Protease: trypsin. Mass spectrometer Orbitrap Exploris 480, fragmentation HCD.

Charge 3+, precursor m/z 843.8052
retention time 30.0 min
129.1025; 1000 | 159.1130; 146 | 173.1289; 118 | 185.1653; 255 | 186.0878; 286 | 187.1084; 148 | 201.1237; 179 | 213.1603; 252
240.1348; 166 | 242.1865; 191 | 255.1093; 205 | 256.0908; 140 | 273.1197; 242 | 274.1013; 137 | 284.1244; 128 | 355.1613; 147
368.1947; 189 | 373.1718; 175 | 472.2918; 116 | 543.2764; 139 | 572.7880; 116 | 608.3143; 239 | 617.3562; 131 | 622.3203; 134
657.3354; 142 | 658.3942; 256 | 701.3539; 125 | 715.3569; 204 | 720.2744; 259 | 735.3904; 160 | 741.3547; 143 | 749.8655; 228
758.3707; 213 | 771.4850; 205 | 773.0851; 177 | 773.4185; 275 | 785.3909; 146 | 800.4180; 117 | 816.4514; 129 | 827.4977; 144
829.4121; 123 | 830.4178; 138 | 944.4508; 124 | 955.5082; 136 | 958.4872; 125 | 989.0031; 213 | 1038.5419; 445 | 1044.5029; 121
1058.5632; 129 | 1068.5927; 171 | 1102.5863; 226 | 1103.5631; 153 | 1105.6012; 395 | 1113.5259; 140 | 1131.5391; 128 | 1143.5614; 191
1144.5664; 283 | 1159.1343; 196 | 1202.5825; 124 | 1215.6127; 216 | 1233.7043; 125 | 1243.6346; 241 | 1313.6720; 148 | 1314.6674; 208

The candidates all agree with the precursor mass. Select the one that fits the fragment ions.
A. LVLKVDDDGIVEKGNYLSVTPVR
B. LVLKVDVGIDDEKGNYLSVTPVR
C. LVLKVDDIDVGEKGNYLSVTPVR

Candidate A, LVLKVDDDGIVEKGNYLSVTPVR. For the b and y ions, the match counts are 14 for A, 11 for B and 11 for C.

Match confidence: 0.99
Assigned peaks:
- 185.17: a_2
- 213.16: b_2
- 472.29: y_4
- 617.36: y_11²⁺
- 658.39: y_6
- 735.39: y_20³⁺
- 771.49: y_7
- 773.09: y_21³⁺
- 773.42: y_21³⁺ M+1
- 816.45: y_15²⁺
- 955.51: b_9
- 989.00: y_18²⁺
- 1038.54: y_19²⁺
- 1068.59: b_10
- 1102.59: y_20²⁺
- 1105.60: y_10
- 1159.13: y_21²⁺
- 1233.70: y_11